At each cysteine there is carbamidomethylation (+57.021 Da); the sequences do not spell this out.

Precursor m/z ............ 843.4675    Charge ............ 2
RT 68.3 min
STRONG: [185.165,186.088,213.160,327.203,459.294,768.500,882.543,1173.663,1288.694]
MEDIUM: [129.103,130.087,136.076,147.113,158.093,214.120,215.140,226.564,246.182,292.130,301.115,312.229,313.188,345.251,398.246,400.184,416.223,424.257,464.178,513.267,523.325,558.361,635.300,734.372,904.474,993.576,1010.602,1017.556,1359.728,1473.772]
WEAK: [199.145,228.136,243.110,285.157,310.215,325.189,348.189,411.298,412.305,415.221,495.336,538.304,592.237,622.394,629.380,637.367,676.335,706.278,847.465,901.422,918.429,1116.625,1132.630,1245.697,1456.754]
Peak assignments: y1+ +K = 147.113 | y2+ +V = 246.182 | y3+ +V = 345.251 | y4+ +N = 459.294 | y5+ +V = 558.361 | y7+ +PI = 768.500 | y8+ +N = 882.543 | y9+ +Q = 1010.602 | y10+ +Y = 1173.663 | y11+ +D = 1288.694 | y12+ +A = 1359.728 | y13+ +N = 1473.772 | b2+ +IV = 213.160 | b3+ +N = 327.203 | b5+ +AD = 513.267 | b6+ +Y = 676.335 | b8+ +QN = 918.429 | y1-H2O+ = 129.103 | y1-NH3+ = 130.087 | y9-NH3+ = 993.576 | y13-NH3+ = 1456.754 | a2+ = 185.165 | NA-CO internal = 158.093 | NA internal = 186.088 | VV internal = 199.145 | VN internal = 214.120 | QN internal = 243.110 | VNA internal = 285.157 | YQ internal = 292.130 | NAD internal = 301.115 | PIV internal = 310.215 | VNV internal = 313.188 | NPI internal = 325.189 | VNAD internal = 400.184 | NPIV internal = 424.257 | NADY internal = 464.178 | PIVNV internal = 523.325 | PIVNVV internal = 622.394 | imm. Y = 136.076
Rank 1: IVNADYQNPIVNVVK, 0.99
Modifications: none | Monoisotopic mass: 1684.9148 Da | Intensity explained: 80% | Bond coverage: 12 of 14 | Protein: Periplasmic serine protease, Do/DeqQ family (Ferpe_1289, H9UCX6) | Residues: 25-39 | Species: Fervidobacterium pennivorans | Precursor neutral mass: 1684.920 Da | Stretches of unproven order: I1-V2, P9-I10

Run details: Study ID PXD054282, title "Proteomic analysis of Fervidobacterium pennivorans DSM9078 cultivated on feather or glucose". Organism(s): Fervidobacterium pennivorans DSM 9078. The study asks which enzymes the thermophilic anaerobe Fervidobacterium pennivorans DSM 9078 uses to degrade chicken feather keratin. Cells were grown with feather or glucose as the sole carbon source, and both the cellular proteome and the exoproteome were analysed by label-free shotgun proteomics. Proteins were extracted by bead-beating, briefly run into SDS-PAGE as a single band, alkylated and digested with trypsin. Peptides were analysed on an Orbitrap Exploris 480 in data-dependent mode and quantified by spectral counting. Experimental condition: strain: DSM 9078; genome: CP003260. The protease here was trypsin. Instrument used: Orbitrap Exploris 480.